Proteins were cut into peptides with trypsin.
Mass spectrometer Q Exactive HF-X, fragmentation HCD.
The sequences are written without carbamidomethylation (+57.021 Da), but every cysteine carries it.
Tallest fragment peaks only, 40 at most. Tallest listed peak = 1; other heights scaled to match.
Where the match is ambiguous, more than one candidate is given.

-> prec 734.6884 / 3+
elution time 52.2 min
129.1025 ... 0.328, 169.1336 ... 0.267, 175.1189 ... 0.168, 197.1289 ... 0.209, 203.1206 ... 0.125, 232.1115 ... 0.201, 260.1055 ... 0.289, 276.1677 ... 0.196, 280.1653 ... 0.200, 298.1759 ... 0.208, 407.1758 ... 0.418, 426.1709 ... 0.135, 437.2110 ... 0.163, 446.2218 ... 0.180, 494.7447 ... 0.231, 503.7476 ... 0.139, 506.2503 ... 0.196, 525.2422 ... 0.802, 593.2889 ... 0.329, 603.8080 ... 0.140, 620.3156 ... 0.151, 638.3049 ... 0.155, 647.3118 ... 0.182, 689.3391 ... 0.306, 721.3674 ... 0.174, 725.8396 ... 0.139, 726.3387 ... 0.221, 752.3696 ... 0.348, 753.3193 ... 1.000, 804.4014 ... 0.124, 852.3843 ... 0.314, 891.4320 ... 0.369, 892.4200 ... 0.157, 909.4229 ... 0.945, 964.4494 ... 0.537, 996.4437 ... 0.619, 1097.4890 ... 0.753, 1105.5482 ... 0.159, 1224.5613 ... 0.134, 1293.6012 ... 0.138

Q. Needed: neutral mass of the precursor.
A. That works out to 2201.043 Da: (m/z − 1.00728) × 3.

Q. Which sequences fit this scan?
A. NSSHVPVTSPVTSGVCSTETR
Conf.: very strong
Runners-up: none

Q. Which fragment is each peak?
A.
internal VP-CO 169.1336
y1 175.1189
internal VP 197.1289
internal VC-CO 232.1115
internal VC 260.1055
y2 276.1677
internal PVT-H2O 280.1653
internal PVT 298.1759
b4 426.1709
b9-H2O^2 446.2218
b10-H2O^2 494.7447
b10^2 503.7476
y4 506.2503
b5 525.2422
y5 593.2889
b12^2 603.8080
y12-H2O^2 638.3049
y12^2 647.3118
b7 721.3674
y6 753.3193
b8-H2O 804.4014
y7 852.3843
b9-H2O 891.4320
b9-NH3 892.4200
y8 909.4229
y9 996.4437
y10 1097.4890
b11 1105.5482
y12 1293.6012